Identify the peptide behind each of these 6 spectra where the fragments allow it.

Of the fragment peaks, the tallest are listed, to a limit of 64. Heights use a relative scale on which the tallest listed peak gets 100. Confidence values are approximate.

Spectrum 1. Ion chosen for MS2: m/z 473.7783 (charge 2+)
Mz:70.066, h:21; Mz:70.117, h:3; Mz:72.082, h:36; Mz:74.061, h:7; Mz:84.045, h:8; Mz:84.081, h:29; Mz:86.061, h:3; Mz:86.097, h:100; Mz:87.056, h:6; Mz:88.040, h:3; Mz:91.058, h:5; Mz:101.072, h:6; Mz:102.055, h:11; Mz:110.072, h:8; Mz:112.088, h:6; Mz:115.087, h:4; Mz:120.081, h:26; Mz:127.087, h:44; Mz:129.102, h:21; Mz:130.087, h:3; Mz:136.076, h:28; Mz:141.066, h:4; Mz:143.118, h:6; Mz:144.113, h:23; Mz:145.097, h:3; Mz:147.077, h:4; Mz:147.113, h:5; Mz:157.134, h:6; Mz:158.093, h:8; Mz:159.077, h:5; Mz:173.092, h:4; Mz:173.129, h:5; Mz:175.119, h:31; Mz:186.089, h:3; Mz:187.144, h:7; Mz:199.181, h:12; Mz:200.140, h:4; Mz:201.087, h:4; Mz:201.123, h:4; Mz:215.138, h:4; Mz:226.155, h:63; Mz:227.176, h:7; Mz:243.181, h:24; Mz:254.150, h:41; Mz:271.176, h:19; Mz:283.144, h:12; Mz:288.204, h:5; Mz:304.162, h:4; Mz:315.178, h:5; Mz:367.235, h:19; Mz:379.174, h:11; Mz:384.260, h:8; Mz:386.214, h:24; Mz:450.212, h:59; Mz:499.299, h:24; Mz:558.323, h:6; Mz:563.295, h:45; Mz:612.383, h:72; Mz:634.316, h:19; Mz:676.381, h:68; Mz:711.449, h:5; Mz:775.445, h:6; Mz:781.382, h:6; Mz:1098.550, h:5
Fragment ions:
- y1 +R, 175.119
- y3 +GM[Oxidation], 379.174
- y4 +A, 450.212
- y5 +I, 563.295
- y6 +L, 676.381
- y7 +V, 775.445
- b2 +K[Carbamyl]V, 271.176
- b3 +L, 384.260
- y1-NH3, 158.093
- y3-CH4SO, 315.178
- y4-CH4SO, 386.214
- y5-CH4SO, 499.299
- y6-CH4SO, 612.383
- y7-CH4SO, 711.449
- b2-NH3, 254.150
- b3-NH3, 367.235
- a1, 144.113
- a2, 243.181
- int LI-CO, 199.181
- int LI, 227.176
- imm(V), 72.082
- imm(L/I), 86.097
- imm(R-NH3), 112.088
First choice: K[Carbamyl]VLIAGM[Oxidation]R
How sure: fairly high
Precursor neutral mass: 945.542 Da

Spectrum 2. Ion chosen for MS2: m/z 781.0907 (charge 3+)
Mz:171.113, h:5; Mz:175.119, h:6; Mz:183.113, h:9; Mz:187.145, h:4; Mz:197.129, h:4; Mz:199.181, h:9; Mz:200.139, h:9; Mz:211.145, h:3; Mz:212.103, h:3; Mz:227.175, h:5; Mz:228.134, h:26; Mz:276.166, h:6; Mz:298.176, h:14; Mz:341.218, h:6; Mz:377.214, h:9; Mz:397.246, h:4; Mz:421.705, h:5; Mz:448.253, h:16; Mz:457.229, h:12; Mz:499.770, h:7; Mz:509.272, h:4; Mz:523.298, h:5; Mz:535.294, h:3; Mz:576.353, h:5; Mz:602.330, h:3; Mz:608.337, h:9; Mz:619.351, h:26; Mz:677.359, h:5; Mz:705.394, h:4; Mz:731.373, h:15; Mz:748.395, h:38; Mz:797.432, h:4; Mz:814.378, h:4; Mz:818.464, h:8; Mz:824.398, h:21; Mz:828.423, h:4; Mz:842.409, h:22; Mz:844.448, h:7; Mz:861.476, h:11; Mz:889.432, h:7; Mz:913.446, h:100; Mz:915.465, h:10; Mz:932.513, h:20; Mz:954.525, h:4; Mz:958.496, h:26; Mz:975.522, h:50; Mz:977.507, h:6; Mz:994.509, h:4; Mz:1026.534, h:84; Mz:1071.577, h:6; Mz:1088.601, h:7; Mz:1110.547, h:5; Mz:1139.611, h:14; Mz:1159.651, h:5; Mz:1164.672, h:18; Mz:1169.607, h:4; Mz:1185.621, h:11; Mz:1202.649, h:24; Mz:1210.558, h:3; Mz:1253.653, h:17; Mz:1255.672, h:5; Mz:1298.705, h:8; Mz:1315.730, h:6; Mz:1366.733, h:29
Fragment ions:
- y1 +R, 175.119
- y2 +T, 276.166
- y3 +T, 377.214
- y4 +A, 448.253
- y5 +K[Carbamyl], 619.351
- y6 +E, 748.395
- y7 +L, 861.476
- y8 +N, 975.522
- y9 +L, 1088.601
- y10 +N, 1202.649
- y11 +L, 1315.730
- b2 +VP, 197.129
- b3 +T, 298.176
- b5 +PN, 509.272
- b6 +V, 608.337
- b8 +SM[Oxidation], 842.409
- b9 +A, 913.446
- b10 +I, 1026.534
- b11 +L, 1139.611
- b12 +N, 1253.653
- b13 +L, 1366.733
- y5-NH3, 602.330
- y6-NH3, 731.373
- y7-NH3, 844.448
- y8-NH3, 958.496
- y9-NH3, 1071.577
- y10-NH3, 1185.621
- y11-NH3, 1298.705
- b7-H2O, 677.359
- b8-H2O, 824.398
- int IL-CO, 199.181
- int LN-CO, 200.139
- int PN, 212.103
- int IL, 227.175
- int LN, 228.134
- int ILN, 341.218
First choice: VPTPNVSM[Oxidation]AILNLNLEK[Carbamyl]ATTR
How sure: fairly high
Precursor neutral mass: 2340.250 Da

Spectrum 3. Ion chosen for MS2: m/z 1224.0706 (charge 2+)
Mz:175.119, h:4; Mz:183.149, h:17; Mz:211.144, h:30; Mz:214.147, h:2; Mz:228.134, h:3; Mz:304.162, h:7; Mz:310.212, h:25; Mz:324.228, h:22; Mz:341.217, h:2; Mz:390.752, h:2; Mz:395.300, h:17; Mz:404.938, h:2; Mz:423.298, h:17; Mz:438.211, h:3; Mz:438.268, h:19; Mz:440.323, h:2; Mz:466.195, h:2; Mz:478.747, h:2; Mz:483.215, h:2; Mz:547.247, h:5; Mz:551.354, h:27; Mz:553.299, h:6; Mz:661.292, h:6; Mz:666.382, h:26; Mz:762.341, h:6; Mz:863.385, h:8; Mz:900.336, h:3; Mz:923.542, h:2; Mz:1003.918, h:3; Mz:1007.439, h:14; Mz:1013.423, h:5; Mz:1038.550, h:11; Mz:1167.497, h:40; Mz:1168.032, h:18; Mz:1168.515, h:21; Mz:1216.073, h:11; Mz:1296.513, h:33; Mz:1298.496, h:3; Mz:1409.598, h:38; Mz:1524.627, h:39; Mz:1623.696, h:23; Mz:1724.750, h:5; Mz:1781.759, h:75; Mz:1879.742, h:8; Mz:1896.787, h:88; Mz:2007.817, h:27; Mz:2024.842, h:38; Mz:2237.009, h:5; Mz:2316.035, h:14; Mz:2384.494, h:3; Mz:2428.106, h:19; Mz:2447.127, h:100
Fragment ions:
- y1 +R, 175.119
- y2 +E, 304.162
- y4 +NE, 547.247
- y5 +N, 661.292
- y6 +T, 762.341
- y7 +T, 863.385
- y9 +GS, 1007.439
- y11 +EC[Carbamidomethyl], 1296.513
- y12 +I, 1409.598
- y13 +D, 1524.627
- y14 +V, 1623.696
- y15 +T, 1724.750
- y16 +G, 1781.759
- y17 +N[Deamidated], 1896.787
- y18 +Q, 2024.842
- y20 +LV, 2237.009
- b2 +IP, 211.144
- b3 +L, 324.228
- b4 +V, 423.298
- b5 +Q, 551.354
- b6 +N[Deamidated], 666.382
- b10, 1038.550
- y18-NH3, 2007.817
- y18-H2O++, 1003.918
- y21-H2O, 2316.035
- a2, 183.149
- a4, 395.300
- precursor, 2447.127
- int VQ, 228.134
- int PLV, 310.212
- int LVQ, 341.217
- int PLVQ, 438.268
- int PLVQN[Deamidated], 553.299
First choice: IPLVQN[Deamidated]GTVDIEC[Carbamidomethyl]GSTTNNEER
How sure: high
Precursor neutral mass: 2446.127 Da

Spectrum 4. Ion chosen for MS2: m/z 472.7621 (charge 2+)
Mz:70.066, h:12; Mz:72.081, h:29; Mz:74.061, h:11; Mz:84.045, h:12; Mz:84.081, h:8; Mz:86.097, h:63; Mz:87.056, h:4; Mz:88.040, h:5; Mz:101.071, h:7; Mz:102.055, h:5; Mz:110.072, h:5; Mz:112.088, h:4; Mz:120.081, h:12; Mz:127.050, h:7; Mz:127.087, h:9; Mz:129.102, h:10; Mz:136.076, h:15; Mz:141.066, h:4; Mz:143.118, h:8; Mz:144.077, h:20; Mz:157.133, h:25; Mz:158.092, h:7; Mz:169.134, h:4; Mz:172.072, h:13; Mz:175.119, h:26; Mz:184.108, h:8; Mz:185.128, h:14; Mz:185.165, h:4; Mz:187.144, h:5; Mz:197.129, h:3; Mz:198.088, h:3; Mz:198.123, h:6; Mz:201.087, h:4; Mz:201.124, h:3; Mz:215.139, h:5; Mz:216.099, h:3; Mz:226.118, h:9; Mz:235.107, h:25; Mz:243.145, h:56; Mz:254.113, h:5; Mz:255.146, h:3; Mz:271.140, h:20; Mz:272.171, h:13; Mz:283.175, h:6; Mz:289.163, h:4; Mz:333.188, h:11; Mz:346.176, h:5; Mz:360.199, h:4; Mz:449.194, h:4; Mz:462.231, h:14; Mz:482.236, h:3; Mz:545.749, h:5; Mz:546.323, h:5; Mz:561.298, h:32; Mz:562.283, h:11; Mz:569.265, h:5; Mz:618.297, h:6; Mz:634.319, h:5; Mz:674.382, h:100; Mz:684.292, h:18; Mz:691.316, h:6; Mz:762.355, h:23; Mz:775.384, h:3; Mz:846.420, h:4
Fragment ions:
- y1 +R, 175.119
- y3 +SA, 333.188
- y4 +E, 462.231
- y5 +V, 561.298
- y6 +L, 674.382
- b1 +[Carbamidomethyl]-N, 172.072
- b2 +V, 271.140
- y1-NH3, 158.092
- b2-NH3, 254.113
- a1, 144.077
- a2, 243.145
- imm(V), 72.081
- imm(E-H2O), 84.045
- imm(L/I), 86.097
- imm(N), 87.056
- imm(E), 102.055
- imm(R-NH3), 112.088
First choice: [Carbamidomethyl]-NVLVESAR
How sure: fairly high
Precursor neutral mass: 943.510 Da

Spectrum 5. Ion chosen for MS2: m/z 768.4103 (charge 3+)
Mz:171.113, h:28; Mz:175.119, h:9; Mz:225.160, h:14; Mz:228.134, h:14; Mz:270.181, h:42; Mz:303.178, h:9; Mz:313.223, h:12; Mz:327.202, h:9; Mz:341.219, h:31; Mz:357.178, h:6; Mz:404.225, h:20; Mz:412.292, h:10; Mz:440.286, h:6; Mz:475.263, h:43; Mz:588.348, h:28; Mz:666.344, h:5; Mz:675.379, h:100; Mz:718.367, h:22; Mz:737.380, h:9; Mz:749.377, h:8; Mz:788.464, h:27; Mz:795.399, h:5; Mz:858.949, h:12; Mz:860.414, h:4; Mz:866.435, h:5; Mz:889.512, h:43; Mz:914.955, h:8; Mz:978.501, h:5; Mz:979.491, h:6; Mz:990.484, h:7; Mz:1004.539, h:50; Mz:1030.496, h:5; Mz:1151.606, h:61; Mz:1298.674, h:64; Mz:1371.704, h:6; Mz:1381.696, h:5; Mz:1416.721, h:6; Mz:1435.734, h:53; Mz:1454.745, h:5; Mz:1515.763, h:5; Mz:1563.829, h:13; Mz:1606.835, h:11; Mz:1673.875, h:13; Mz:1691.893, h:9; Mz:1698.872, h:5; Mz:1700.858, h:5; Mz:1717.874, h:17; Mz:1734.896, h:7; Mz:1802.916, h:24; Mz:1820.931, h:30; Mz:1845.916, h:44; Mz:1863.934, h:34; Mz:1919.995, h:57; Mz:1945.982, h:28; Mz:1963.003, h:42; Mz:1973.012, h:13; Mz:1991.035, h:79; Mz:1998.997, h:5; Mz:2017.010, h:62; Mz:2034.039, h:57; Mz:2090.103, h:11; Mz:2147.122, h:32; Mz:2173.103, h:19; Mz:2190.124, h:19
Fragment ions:
- y1 +R, 175.119
- y3 +GA, 303.178
- y4 +T, 404.225
- y5 +A, 475.263
- y6 +L, 588.348
- y7 +S, 675.379
- y8 +L, 788.464
- y9 +T, 889.512
- y10 +D, 1004.539
- y11 +F, 1151.606
- y12 +F, 1298.674
- y13 +H, 1435.734
- y13++, 718.367
- y14 +K[Carbamyl], 1606.835
- y15 +Q, 1734.896
- y16 +E, 1863.934
- y17 +V, 1963.003
- y18 +A, 2034.039
- y20 +GV, 2190.124
- b2 +LG, 171.113
- b3 +V, 270.181
- b4 +A, 341.219
- b5 +V, 440.286
- b13, 1515.763
- y15-NH3, 1717.874
- y15-H2O++, 858.949
- y16-H2O, 1845.916
- y17-NH3, 1945.982
- y18-NH3, 2017.010
- y20-NH3, 2173.103
- b13-H2O++, 749.377
- a4, 313.223
- a5, 412.292
- int GVA, 228.134
- int GVAV, 327.202
- int VEQ, 357.178
First choice: LGVAVEQK[Carbamyl]HFFDTLSLATGAR
How sure: fairly high
Precursor neutral mass: 2302.209 Da

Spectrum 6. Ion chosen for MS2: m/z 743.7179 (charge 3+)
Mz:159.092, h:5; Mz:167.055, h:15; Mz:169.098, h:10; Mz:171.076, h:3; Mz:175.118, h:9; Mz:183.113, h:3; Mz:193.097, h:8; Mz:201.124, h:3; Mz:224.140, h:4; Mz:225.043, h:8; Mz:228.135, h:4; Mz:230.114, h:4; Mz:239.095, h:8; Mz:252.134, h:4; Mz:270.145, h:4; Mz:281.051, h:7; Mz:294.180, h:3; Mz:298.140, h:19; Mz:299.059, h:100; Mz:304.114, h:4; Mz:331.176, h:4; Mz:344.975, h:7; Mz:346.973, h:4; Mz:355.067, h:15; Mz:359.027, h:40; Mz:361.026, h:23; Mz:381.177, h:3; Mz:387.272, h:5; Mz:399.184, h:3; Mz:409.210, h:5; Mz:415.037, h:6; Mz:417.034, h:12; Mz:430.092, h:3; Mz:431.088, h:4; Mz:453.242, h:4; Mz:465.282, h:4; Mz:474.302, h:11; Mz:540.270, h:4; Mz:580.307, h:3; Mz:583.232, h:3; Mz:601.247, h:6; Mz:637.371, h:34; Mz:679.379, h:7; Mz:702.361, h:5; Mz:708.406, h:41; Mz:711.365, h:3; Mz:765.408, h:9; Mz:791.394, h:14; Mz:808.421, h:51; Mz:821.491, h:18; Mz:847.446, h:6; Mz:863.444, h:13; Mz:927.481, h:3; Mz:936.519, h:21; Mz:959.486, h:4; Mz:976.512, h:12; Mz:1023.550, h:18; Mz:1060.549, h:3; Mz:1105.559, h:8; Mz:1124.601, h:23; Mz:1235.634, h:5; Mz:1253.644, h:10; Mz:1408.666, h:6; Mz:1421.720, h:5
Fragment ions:
- y1 +R, 175.118
- y3 +LV, 387.272
- y4 +S, 474.302
- y5 +Y, 637.371
- y6 +A, 708.406
- y7 +L, 821.491
- y8 +D, 936.519
- y9 +S, 1023.550
- y10 +T, 1124.601
- y11 +E, 1253.644
- y13 +PA, 1421.720
- y13++, 711.365
- b4, 465.282
- b5 +D, 580.307
- b6 +V, 679.379
- b7 +E, 808.421
- b8++ +P, 453.242
- b9 +A, 976.512
- b10 +E, 1105.559
- b13 +TSD, 1408.666
- y11-H2O, 1235.634
- y13-H2O++, 702.361
- b2-NH3, 252.134
- b4-H2O++, 224.140
- b7-NH3, 791.394
- b9-NH3, 959.486
- int PA, 169.098
- int SL-H2O, 183.113
- int SL, 201.124
- int PPV, 294.180
- int EPA, 298.140
- int TSD, 304.114
- int PPVD, 409.210
- int PVDVE, 540.270
- int PAETSD, 601.247
First choice: [Carbamyl]-KPPVDVEPAETSDLAYSLVR
How sure: medium
Also possible: K[Carbamyl]PPVDVEPAETSDLAYSLVR (very low)
Positional isomers that this scan does not fully resolve.
Precursor neutral mass: 2228.132 Da

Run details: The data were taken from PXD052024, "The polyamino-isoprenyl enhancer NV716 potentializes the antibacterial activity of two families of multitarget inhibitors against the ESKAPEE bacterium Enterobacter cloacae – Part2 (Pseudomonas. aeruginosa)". Sample from Pseudomonas aeruginosa BWHPSA046. enzyme=trypsin. What were the spectra measured on? Q Exactive Plus. The software merged each recognised isotope cluster into one peak at charge 1.